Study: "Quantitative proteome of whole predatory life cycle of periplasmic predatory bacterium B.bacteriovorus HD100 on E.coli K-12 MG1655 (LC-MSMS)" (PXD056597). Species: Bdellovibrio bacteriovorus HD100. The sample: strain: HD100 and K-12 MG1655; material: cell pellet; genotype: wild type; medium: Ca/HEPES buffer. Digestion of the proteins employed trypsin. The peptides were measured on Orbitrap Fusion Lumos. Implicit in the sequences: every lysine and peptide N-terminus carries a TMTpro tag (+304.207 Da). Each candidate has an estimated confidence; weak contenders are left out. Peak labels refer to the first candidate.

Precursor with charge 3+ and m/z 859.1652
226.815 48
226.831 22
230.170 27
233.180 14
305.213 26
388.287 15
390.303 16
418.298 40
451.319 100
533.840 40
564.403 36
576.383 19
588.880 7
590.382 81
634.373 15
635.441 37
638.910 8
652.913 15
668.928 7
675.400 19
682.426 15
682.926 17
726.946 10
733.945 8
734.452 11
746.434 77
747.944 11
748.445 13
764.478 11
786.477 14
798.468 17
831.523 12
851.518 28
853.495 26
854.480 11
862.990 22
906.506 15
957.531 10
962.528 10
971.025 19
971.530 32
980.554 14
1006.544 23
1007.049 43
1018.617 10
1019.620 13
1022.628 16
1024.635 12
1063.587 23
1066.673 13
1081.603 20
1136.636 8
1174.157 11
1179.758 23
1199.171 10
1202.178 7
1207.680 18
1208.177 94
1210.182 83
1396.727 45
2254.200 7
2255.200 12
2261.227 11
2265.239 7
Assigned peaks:
451.319,y(1)
564.403,y(2)
635.441,y(3)
764.478,y(4)
851.518,y(5)
980.554,y(6)
1081.603,y(7)
1396.727,y(10)
418.298,b(1)
634.373,b(3)
1066.673,b(4)
533.840,b(4)++
1179.758,b(5)
590.382,b(5)++
638.910,b(6)++
682.426,b(7)++
747.944,b(8)++
798.468,b(9)++
862.990,b(10)++
906.506,b(11)++
971.025,b(12)++
1006.544,b(13)++
1063.587,y(7)-H2O
854.480,b(10)-NH3++
390.303,a(1)
853.495,parent-NH3+++
305.213,whole tag
682.926,b(7)++ isotope
748.445,b(8)++ isotope
971.530,b(12)++ isotope
1007.049,b(13)++ isotope
Best match: LSEKLPSMTESEAIK
Chance of being right: 0.99
Molecular formula: C95[13C]21H198N20[15N]6O35S
Precursor error: -0.9 ppm
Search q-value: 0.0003
Protein's organism: Bdellovibrio bacteriovorus
Observed mass: 2574.474 Da
Order not shown by the fragments: S2-E3